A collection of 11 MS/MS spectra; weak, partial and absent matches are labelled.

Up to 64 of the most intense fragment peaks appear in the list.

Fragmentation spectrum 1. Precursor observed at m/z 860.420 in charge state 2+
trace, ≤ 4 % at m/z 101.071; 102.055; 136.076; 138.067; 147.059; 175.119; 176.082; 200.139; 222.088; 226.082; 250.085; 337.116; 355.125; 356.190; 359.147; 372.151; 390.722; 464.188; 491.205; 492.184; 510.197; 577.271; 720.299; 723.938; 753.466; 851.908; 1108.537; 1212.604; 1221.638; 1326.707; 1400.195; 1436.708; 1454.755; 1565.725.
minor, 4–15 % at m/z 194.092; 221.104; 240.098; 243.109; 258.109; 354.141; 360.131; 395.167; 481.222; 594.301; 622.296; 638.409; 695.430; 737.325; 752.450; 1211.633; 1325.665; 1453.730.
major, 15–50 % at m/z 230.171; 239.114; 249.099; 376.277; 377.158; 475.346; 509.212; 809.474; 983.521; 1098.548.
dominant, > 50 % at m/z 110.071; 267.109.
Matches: {"HEQNIDC[Propionamide]GGGYVK[TMT6plex]": "very strong, 99%"}
Interpreted peaks: Q immonium = 101.071; E immonium = 102.055; H immonium = 110.071; Y immonium = 136.076; tag ion = 230.171; a2 = 239.114; int(EQ-H2O) = 240.098; int(QN) = 243.109; b2-H2O = 249.099; int(EQ) = 258.109; b2 = 267.109; int(EQN-H2O) = 354.141; int(EQN) = 372.151; y1 = 376.277; b3-H2O = 377.158; b3 = 395.167; y2 = 475.346; b4-H2O = 491.205; b4-NH3 = 492.184; b4 = 509.212; a5 = 594.301; b5 = 622.296; y3 = 638.409; y4 = 695.430; b6-NH3 = 720.299; b6 = 737.325; y5 = 752.450; y6 = 809.474; p-NH3++ = 851.908; y7 = 983.521; y8 = 1098.548; y9 = 1211.633; y10 = 1325.665; y11-NH3 = 1436.708; y11 = 1453.730

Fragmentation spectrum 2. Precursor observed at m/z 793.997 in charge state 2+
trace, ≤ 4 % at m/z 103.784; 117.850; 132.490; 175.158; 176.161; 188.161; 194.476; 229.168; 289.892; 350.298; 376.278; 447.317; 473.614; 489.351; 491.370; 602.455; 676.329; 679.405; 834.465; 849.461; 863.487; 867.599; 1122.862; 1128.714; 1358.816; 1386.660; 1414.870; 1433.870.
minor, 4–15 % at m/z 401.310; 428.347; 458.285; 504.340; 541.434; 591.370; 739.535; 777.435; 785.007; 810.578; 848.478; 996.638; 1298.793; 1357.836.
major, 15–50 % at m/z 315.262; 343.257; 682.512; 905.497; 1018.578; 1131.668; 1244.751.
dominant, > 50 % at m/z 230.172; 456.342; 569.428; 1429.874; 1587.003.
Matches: {"[TMT6plex]-LLIIGNS[Formyl]SVGK[TMT6plex]": "very weak, 20%", "[TMT6plex]-LLLIGNS[Formyl]SVGK[TMT6plex]": "very weak, 20%", "[TMT6plex]-ILIIGNS[Formyl]SVGK[TMT6plex]": "very weak, 20%", "[TMT6plex]-LLIIGNSS[Formyl]VGK[TMT6plex]": "very weak, 20%"}
Interpreted peaks, taking the likeliest candidate: tag ion = 230.172; a1 = 315.262; b1 = 343.257; y1 = 376.278; a2 = 428.347; b2 = 456.342; a3 = 541.434; b3 = 569.428; b4 = 682.512; b5 = 739.535; y6 = 848.478; y7 = 905.497; y8 = 1018.578; y9 = 1131.668; y10 = 1244.751; p = 1587.003

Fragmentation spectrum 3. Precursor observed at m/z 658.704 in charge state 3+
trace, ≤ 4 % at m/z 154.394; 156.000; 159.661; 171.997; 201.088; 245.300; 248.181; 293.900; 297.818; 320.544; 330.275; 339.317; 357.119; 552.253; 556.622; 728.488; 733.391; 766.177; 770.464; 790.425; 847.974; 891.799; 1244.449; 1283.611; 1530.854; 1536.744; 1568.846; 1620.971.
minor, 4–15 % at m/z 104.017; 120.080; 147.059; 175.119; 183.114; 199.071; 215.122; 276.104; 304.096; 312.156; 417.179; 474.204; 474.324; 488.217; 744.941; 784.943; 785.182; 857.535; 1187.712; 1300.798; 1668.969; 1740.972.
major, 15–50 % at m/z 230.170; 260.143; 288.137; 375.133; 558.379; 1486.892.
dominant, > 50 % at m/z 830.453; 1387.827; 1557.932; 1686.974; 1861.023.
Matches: {"IC[Propionamide]EAVSLK[TMT6plex]PTAWSLR": "very strong, 99%"}
Interpreted peaks: y1 = 175.119; int(EA) = 201.088; tag ion = 230.170; a2 = 260.143; int(C[Propionamide]E-CO) = 276.104; b2 = 288.137; int(C[Propionamide]E) = 304.096; int(C[Propionamide]EA) = 375.133; b3 = 417.179; int(C[Propionamide]EAV) = 474.204; b4 = 488.217; int(SLK[TMT6plex]) = 558.379; y12-H2O++ = 770.464; y7 = 830.453; y8 = 1187.712; y9 = 1300.798; y10 = 1387.827; y11 = 1486.892; y12 = 1557.932; y13-H2O = 1668.969; y13 = 1686.974; y14 = 1861.023

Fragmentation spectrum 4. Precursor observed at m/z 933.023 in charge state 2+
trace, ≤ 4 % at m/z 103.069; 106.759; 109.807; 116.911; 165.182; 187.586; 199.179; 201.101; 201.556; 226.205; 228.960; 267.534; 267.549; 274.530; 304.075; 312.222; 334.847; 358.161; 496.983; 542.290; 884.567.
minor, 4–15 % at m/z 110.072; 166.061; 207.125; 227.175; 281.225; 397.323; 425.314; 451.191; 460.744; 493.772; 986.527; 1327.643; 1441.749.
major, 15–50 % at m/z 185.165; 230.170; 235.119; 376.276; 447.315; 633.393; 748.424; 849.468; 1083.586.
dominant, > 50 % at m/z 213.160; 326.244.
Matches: {"VLLVIDEPHTDWAK[TMT6plex]": "very strong, 99%"}
Interpreted peaks: H immonium = 110.072; a2 = 185.165; int(LL-CO) = 199.179; int(PH-CO) = 207.125; b2 = 213.160; int(LL) = 227.175; tag ion = 230.170; int(PH) = 235.119; b3 = 326.244; int(IDE) = 358.161; y1 = 376.276; b4 = 425.314; y2 = 447.315; int(PHTD) = 451.191; y7++ = 542.290; y3 = 633.393; y4 = 748.424; y5 = 849.468; y6 = 986.527; y7 = 1083.586; y9 = 1327.643

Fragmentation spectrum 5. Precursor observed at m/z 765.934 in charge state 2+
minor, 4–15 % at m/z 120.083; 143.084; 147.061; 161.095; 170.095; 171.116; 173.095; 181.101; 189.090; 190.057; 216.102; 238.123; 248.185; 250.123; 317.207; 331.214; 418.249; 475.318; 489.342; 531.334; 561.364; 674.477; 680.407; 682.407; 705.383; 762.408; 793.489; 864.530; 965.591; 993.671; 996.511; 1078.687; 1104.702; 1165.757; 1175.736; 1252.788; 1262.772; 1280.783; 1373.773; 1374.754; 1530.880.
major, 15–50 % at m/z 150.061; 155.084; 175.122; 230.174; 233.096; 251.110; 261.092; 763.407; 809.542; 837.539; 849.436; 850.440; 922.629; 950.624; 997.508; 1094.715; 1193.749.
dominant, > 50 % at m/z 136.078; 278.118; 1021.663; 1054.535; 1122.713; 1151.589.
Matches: {"[TMT6plex]-SK[TMT6plex]YLATASTM": "very strong, 99%"}
Interpreted peaks: Y immonium = 136.078; y1 = 150.061; tag ion = 230.174; y2-H2O = 233.096; y2 = 251.110; b1 = 317.207; b2 = 674.477; a3 = 809.542; b3 = 837.539; a4 = 922.629; b4 = 950.624; a5 = 993.671; b5 = 1021.663; a6 = 1094.715; b6-H2O = 1104.702; b6 = 1122.713; a7 = 1165.757; b7-H2O = 1175.736; b7 = 1193.749; a8 = 1252.788; b8-H2O = 1262.772; b8 = 1280.783; p = 1530.880

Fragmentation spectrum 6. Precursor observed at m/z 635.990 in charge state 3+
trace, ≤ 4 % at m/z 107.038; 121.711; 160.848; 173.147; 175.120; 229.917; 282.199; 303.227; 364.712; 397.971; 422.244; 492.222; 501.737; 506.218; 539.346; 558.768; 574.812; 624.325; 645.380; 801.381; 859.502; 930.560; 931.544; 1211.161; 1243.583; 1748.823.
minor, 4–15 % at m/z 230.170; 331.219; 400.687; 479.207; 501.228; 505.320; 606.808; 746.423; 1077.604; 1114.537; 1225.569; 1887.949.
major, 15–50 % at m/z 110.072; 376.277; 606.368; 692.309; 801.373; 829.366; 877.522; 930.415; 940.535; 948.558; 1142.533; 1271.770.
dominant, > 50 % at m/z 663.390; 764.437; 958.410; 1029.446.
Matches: {"[TMT6plex]-C[Propionamide]GC[Propionamide]GHEALTGTEK[TMT6plex]": "very strong, 99%"}
Interpreted peaks: H immonium = 110.072; tag ion = 230.170; y1 = 376.277; y2 = 505.320; b7-H2O++ = 506.218; y3 = 606.368; y4-H2O = 645.380; y4 = 663.390; b4 = 692.309; y5-H2O = 746.423; y5 = 764.437; a5 = 801.373; b5 = 829.366; y6 = 877.522; a6 = 930.415; y7 = 948.558; b6 = 958.410; b7 = 1029.446; y8 = 1077.604; a8 = 1114.537; b8 = 1142.533; b9-H2O = 1225.569; b9 = 1243.583

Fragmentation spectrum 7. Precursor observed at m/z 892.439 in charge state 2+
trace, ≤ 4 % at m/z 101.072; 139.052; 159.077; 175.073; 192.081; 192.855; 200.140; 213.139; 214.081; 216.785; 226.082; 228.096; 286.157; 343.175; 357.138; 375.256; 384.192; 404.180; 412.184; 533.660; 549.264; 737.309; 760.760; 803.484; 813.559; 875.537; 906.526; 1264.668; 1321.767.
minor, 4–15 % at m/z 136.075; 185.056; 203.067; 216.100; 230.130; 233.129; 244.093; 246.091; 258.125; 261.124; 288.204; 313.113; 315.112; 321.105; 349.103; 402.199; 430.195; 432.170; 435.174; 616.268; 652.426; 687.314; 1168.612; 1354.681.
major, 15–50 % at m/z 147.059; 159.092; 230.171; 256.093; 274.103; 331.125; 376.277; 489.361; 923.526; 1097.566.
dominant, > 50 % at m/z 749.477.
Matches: {"DSAGVWAC[Propionamide]C[Propionamide]PYLK[TMT6plex]": "very strong, 99%"}
Interpreted peaks: Y immonium = 136.075; int(SA) = 159.077; W immonium = 159.092; a2 = 175.073; b2-H2O = 185.056; b2 = 203.067; int(SAG) = 216.100; int(WA-CO) = 230.130; tag ion = 230.171; int(PY-CO) = 233.129; int(AC[Propionamide]) = 246.091; b3-H2O = 256.093; int(WA) = 258.125; int(PY) = 261.124; b3 = 274.103; int(VW) = 286.157; b4-H2O = 313.113; int(C[Propionamide]C[Propionamide]-CO) = 321.105; b4 = 331.125; int(GVW) = 343.175; int(C[Propionamide]C[Propionamide]) = 349.103; y1 = 376.277; a5 = 402.199; b5-H2O = 412.184; b5 = 430.195; int(WAC[Propionamide]) = 432.170; int(C[Propionamide]PY) = 435.174; y2 = 489.361; b6 = 616.268; y3 = 652.426; b7 = 687.314; y4 = 749.477; y5 = 923.526; y6 = 1097.566; y7 = 1168.612; y8 = 1354.681

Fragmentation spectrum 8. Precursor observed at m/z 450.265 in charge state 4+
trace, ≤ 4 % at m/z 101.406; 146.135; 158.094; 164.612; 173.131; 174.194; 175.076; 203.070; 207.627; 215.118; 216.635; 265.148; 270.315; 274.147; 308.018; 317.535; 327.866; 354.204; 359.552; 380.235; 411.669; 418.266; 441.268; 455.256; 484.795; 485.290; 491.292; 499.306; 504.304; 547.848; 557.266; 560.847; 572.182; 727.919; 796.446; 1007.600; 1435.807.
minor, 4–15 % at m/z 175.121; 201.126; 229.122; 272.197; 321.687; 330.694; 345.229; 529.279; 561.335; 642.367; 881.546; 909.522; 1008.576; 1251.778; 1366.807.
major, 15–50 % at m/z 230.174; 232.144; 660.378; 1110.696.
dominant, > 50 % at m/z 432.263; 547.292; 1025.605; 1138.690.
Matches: {"[TMT6plex]-RIVSPDLQLDASVR": "moderate, 65%", "[TMT6plex]-RIVSPDQLLDASVR": "very weak, 10%"}
Interpreted peaks, taking the likeliest candidate: y1-NH3 = 158.094; y1 = 175.121; int(DL-CO) = 201.126; y4-H2O++ = 207.627; y4++ = 216.635; int(DL) = 229.122; tag ion = 230.174; y5++ = 274.147; y6-H2O++ = 321.687; y6++ = 330.694; y4 = 432.263; y5-H2O = 529.279; y5 = 547.292; b8-H2O++ = 560.847; b8-NH3++ = 561.335; y6-H2O = 642.367; y6 = 660.378; a8 = 1110.696; b8 = 1138.690; b9 = 1251.778; b10 = 1366.807

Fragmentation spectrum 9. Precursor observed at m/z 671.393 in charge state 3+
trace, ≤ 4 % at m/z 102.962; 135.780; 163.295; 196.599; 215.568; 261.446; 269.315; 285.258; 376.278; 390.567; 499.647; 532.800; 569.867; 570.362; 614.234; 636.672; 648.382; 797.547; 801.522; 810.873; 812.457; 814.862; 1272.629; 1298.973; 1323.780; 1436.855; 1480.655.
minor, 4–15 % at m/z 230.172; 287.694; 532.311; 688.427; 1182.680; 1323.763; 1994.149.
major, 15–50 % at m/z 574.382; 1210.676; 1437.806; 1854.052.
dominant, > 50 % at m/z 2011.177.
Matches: {"[TMT6plex]-K[TMT6plex]C[Propionamide]TSNFLNPTK[TMT6plex] selected as M+1": "very strong, 99%"}
Interpreted peaks: tag ion = 230.172; y3++ = 287.694; y1 = 376.278; b5++ = 532.311; y3 = 574.382; y4 = 688.427; a6 = 1182.680; b6 = 1210.676; b7 = 1323.763; b8 = 1437.806; p = 2011.177

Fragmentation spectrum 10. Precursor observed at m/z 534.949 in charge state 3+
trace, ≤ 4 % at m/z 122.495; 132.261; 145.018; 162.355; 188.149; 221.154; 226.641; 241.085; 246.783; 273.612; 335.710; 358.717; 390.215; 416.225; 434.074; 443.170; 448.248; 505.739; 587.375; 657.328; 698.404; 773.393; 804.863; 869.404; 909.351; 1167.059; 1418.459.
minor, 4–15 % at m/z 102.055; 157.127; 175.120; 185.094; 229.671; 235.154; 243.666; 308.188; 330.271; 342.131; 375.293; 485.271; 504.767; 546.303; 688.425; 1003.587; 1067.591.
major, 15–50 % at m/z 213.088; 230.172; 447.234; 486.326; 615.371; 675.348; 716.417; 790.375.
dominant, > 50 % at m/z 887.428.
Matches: {"K[TMT6plex]QETPDEVGSQR": "strong, 95%"}
Interpreted peaks: E immonium = 102.055; y1 = 175.120; int(PD-CO) = 185.094; int(PD) = 213.088; tag ion = 230.172; b2-NH3++ = 235.154; b2++ = 243.666; b3++ = 308.188; a1 = 330.271; int(PDE) = 342.131; b4++ = 358.717; y3 = 390.215; y4 = 447.234; b2 = 486.326; y5 = 546.303; a3 = 587.375; b3 = 615.371; y6-H2O = 657.328; y6 = 675.348; a4 = 688.425; b4-H2O = 698.404; b4 = 716.417; y7 = 790.375; y8 = 887.428

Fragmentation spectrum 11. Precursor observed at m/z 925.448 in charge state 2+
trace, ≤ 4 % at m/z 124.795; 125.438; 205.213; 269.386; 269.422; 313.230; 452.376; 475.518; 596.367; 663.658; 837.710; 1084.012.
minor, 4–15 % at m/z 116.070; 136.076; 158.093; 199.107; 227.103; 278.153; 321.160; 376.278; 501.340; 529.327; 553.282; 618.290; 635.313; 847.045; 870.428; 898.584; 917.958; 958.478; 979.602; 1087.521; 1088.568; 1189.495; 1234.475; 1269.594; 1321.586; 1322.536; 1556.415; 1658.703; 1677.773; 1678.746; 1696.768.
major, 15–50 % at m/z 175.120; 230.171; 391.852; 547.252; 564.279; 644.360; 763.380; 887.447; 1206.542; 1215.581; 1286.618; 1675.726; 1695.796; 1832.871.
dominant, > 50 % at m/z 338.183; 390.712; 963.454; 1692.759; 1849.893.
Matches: {"NGK[TMT6plex]DQDAEQAPEYR": "very strong, 99%"}
Interpreted peaks: Y immonium = 136.076; y1-NH3 = 158.093; y1 = 175.120; int(PE-CO) = 199.107; int(PE) = 227.103; tag ion = 230.171; y2-NH3 = 321.160; y2 = 338.183; a3 = 501.340; b3 = 529.327; y4-NH3 = 547.252; y4 = 564.279; y5-NH3 = 618.290; y5 = 635.313; b4 = 644.360; y6 = 763.380; b6-NH3 = 870.428; b6 = 887.447; b7 = 958.478; y8 = 963.454; b8 = 1087.521; y10-NH3 = 1189.495; y10 = 1206.542; b9 = 1215.581; b10-NH3 = 1269.594; b10 = 1286.618; y11 = 1321.586; p = 1849.893

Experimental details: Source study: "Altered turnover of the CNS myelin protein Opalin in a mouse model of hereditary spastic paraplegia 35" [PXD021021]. Material from Mus musculus was analysed. Enzymatic digestion was performed using trypsin. For these measurements the instrument was LTQ Orbitrap Velos. Peaks come from MaxQuant's processed lists, in which most multiply charged fragments are given as 1+.